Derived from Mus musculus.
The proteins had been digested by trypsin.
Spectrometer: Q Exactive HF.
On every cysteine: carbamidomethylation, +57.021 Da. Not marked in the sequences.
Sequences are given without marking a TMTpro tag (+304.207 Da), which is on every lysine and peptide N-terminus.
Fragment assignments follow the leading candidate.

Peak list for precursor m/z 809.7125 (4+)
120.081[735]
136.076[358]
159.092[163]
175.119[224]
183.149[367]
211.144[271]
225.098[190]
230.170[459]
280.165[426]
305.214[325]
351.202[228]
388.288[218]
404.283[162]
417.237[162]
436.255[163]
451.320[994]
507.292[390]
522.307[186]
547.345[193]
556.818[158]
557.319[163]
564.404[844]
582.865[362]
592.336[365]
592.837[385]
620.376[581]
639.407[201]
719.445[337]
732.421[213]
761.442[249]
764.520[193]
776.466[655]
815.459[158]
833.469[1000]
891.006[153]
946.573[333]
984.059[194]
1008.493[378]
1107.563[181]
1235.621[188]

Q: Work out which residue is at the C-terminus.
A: Residue: arginine (R).

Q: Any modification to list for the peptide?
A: Nope.

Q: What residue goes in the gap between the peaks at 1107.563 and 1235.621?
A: The peaks are 128.058 apart, matching glutamine (Q) with residue mass 128.059.

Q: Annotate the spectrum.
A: 175.12: y1 +R; 1008.49: y8; 1107.56: y9 +V; 1235.62: y10 +Q; 891.01: y12²⁺ +LK; 984.06: y14²⁺ +SV; 436.26: b1 +M; 507.29: b2 +A; 620.38: b3 +L; 719.45: b4 +V; 776.47: b5 +G; 946.57: b7 +LG; 120.08: imm. F; 305.21: cleaved tag

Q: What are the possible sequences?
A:
1. MALVGLGVSHSVLKQVAEQFLNMR: almost certain, 99%

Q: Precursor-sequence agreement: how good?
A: From the calculated m/z, 809.7130, an error of -0.7 ppm follows.

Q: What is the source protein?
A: Cytochrome b-c1 complex subunit 2, mitochondrial (Uqcrc2, Q9DB77), residues 218 to 241.